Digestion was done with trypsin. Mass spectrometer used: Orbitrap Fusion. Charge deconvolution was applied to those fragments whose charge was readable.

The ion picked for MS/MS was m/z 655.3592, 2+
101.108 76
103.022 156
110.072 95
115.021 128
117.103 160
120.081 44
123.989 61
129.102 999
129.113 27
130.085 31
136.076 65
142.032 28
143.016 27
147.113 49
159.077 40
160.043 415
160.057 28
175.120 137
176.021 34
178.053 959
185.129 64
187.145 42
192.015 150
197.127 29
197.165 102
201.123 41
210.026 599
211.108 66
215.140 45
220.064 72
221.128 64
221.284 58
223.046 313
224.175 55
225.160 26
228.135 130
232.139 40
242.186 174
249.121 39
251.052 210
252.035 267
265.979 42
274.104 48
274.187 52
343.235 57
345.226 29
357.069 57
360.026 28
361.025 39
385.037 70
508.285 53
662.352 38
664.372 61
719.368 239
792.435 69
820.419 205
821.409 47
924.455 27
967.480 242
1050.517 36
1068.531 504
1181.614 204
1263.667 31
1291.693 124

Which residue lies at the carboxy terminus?
R = arginine.

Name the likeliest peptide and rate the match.
KLTFTGSTEIGR 99%

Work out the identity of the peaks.
ion	m/z
a_1	101.108
imm(F)	120.081
imm(R)	129.113
y_1	175.120
b_2-H2O	224.175
b_2-NH3	225.160
y_2	232.139
b_2	242.186
b_3	343.235
y_3	345.226
y_6	662.352
y_7	719.368
y_8	820.419
y_9	967.480
y_10-H2O	1050.517
y_10	1068.531
y_11	1181.614

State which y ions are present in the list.
y1, y2, y3, y6, y7, y8, y9, y10 and y11.

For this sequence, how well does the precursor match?
Expected m/z 655.3592; deviation +0.1 ppm.

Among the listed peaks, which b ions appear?
b2 and b3.

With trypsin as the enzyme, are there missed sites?
Cleavage was missed after K1, for a total of 1.